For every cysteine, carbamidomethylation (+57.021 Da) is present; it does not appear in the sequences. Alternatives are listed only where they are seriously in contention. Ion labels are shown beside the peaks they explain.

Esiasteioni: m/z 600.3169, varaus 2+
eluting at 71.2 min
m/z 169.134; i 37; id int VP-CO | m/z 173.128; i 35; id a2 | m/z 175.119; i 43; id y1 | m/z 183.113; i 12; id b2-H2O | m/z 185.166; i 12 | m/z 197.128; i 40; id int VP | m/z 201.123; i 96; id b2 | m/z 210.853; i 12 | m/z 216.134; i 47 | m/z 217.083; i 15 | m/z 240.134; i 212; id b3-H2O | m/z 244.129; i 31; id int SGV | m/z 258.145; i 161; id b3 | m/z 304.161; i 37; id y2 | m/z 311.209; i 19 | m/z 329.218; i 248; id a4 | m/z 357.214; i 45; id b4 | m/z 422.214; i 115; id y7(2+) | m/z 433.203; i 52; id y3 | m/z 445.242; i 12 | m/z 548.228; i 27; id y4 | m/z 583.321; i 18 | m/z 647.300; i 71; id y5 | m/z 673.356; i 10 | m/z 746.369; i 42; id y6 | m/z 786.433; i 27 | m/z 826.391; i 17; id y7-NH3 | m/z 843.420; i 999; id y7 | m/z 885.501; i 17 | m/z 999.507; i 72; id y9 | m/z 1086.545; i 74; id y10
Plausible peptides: {"ISGVPVVDEER": "high, 99%"}
Modified residues: none | Mass error: -0.1 ppm | Cleavages seen: 10 of 10 | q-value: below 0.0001 | Source protein: Inosine-5'-monophosphate dehydrogenase (guaB, O67820) | Residues: 121-131 | Species: Aquifex aeolicus | Observed mass: 1198.619 Da | Residues whose order the peaks leave open: none

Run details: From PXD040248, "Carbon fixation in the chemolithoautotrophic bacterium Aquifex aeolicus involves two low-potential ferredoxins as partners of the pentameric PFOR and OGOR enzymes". Sample source (organism): Aquifex aeolicus. Sample details: strain: VF5; material: cells; medium: SME mineral medium with H2/CO2 and thiosulfate; time: late exponential phase; extract: soluble fraction. Proteins were subjected to digestion with trypsin. MS instrument: Q Exactive | fragmentation: HCD.